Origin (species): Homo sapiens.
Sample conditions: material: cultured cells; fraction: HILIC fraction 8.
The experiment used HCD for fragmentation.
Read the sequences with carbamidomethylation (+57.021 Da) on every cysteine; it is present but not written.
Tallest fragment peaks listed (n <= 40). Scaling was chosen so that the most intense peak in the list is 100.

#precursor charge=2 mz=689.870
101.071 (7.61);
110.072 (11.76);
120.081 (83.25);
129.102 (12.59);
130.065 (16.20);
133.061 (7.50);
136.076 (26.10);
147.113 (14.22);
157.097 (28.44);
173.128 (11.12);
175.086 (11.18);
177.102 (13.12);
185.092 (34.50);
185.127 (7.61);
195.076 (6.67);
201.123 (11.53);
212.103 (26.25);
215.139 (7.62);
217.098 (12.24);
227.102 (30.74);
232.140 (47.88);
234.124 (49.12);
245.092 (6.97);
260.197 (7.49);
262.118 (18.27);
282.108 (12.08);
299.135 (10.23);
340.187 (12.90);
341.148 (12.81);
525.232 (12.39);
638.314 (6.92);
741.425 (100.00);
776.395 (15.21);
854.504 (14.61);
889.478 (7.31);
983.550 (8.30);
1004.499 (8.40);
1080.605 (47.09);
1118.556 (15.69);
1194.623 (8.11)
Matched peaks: 741.425 = y7 | 232.140 = y2 | 1080.605 = y10 | 185.092 = b2 | 227.102 = int PE | 157.097 = a2 | 212.103 = int PN | 854.504 = y8 | 340.187 = int PEI | 341.148 = int NPE | 525.232 = b5 | 282.108 = b3-NH3 | 299.135 = b3 | 983.550 = y9 | 185.127 = int AL | 638.314 = b6
Call: SPNPEIPALLDGR
Conf.: near certain, 99%
Mods: none | Monoisotopic mass: 1377.7252 Da | Matched intensity: 51% | Cleavages seen: 6 of 12 | From protein: Fatty acid synthase (FASN, P49327) | Taxon: Homo sapiens | Observed mass: 1377.725 Da